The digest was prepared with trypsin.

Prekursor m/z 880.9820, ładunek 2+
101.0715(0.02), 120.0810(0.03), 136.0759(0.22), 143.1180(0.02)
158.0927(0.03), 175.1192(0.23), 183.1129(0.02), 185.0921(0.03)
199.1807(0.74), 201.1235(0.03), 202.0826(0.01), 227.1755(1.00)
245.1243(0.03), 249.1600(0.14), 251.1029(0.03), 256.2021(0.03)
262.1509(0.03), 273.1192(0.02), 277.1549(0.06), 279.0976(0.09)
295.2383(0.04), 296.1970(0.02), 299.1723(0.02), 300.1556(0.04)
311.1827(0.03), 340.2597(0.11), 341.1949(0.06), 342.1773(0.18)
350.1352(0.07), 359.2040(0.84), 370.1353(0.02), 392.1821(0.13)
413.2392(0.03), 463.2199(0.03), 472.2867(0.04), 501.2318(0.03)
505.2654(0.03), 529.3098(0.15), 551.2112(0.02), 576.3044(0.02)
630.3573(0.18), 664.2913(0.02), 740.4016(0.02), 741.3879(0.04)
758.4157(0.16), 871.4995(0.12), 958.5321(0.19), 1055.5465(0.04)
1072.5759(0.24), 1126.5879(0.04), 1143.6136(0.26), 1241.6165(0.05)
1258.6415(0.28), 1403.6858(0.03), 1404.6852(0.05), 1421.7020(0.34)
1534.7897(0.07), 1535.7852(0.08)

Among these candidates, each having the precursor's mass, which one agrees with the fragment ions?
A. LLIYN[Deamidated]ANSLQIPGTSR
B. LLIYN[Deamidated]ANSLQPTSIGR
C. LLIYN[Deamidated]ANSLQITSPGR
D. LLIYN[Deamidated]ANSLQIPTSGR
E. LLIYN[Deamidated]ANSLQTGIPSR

Chosen: E (LLIYN[Deamidated]ANSLQTGIPSR). Looking at matched b and y ions, we get 13 for A, 12 for B, 12 for C, 12 for D and 16 for E.

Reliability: very strong, 99%
Marked peaks: b2 at 227.18; y3 at 359.20; a2 at 199.18; y13 at 1421.70; y12 at 1258.64; y11 at 1143.61; y10 at 1072.58; y1 at 175.12; imm. Y at 136.08; y9 at 958.53; y6 at 630.36; y3-NH3 at 342.18; y7 at 758.42; y5 at 529.31; internal IY-CO at 249.16; internal IYN[Deamidated] at 392.18; y8 at 871.50; b3 at 340.26; internal YN[Deamidated] at 279.10; y14 isotope at 1535.79; internal YN[Deamidated]A at 350.14; y14 at 1534.79; internal IY at 277.15; y3-H2O at 341.19; y12-NH3 at 1241.62; y13-NH3 at 1404.69; y4 at 472.29; y11-NH3 at 1126.59; y7-NH3 at 741.39; y10-NH3 at 1055.55; internal LIYN[Deamidated] at 505.27; internal PS at 185.09; y13-H2O at 1403.69; y2 at 262.15; internal IYN[Deamidated]A at 463.22; internal SL at 201.12; internal YN[Deamidated]-CO at 251.10; y1-NH3 at 158.09; y2-NH3 at 245.12; internal SL-H2O at 183.11; y7-H2O at 740.40; imm. Q at 101.07; internal ANS at 273.12; internal NS at 202.08